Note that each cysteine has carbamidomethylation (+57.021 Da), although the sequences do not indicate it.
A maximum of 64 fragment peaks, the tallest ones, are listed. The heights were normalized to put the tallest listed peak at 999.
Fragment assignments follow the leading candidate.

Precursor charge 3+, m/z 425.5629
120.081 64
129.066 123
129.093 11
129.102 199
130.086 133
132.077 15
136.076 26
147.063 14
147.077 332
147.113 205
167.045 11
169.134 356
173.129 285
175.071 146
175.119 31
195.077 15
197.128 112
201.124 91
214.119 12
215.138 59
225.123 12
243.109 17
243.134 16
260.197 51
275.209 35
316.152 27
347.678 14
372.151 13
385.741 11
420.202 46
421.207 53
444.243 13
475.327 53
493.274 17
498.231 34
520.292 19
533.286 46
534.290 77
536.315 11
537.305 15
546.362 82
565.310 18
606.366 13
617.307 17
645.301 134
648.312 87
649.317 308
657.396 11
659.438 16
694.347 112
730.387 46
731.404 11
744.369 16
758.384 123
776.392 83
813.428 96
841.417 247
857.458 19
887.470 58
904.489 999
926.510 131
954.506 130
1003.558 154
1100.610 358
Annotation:
147.11: y1 +K
260.20: y2 +L
904.49: y7
1003.56: y8 +V
1100.61: y9 +P
175.07: b2 +SS
129.10: y1-H2O
130.09: y1-NH3
887.47: y7-NH3
493.27: y8-H2O++
147.08: a2
169.13: internal-PV-CO
197.13: internal-PV
498.23: internal-PRDE
565.31: internal-PVPRD
645.30: internal-PRDEF
758.38: internal-PRDEFL
120.08: F immonium
Peptide call: SSPVPRDEFLK 0.99
PTMs: none | Molecular formula: C57H91N15O18 | Mass error: +0.2 ppm | Explained intensity: 57%

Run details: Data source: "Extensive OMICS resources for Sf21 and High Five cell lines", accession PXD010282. The study covers Spodoptera frugiperda and Trichoplusia ni. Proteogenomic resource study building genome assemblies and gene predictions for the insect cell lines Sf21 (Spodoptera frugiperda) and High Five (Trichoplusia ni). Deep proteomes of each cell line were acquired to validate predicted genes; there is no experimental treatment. The sample: strain: High Five; material: cells; extract: tryptic peptides, high pH reversed-phase prefractionated; method: MaxQuant Andromeda peak list, HCD FTMS. For digestion, trypsin was used. Charge deconvolution was applied to those fragments whose charge was readable.